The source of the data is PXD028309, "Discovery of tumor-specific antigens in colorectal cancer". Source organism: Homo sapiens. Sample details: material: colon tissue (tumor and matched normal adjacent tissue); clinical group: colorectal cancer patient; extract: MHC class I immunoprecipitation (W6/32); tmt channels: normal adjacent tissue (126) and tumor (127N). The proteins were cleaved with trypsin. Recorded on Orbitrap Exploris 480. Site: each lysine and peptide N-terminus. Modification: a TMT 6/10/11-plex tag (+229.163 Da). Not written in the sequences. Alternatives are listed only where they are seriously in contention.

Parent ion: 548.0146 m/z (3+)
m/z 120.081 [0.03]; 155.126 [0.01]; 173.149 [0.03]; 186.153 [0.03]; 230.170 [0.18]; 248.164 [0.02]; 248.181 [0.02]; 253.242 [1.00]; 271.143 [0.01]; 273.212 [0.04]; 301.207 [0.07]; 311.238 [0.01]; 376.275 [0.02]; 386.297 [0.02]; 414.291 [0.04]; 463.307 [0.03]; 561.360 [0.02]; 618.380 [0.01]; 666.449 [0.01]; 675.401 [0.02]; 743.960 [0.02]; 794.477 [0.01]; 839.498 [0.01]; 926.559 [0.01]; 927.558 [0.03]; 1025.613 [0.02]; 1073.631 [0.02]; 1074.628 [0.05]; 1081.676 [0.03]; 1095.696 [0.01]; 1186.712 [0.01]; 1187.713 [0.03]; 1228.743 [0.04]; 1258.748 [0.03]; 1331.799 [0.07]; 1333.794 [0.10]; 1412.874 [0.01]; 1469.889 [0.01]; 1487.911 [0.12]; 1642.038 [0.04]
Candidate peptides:
#1 AIFGGFKSK 0.99
PTMs: only the fixed ones
Molecular formula: C70[13C]12H131N14[15N]3O17
Calculated monoisotopic mass: 1641.0222 Da
Error: -0.2 ppm
Backbone bonds with an ion: 7 of 8
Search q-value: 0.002
Organism: Homo sapiens
Precursor neutral mass: 1641.022 Da
Termini: one end was not made by the enzyme
Stretches of unproven order: F6-K7
Explained peaks:
230.170: tag ion
301.207: b1+
1228.743: y7+
1642.038: precursor+
273.212: a1+
414.291: b2+
1081.676: y6+
120.081: immonium F
463.307: y2+
376.275: y1+
561.360: b3+
386.297: a2+
675.401: b5+
618.380: b4+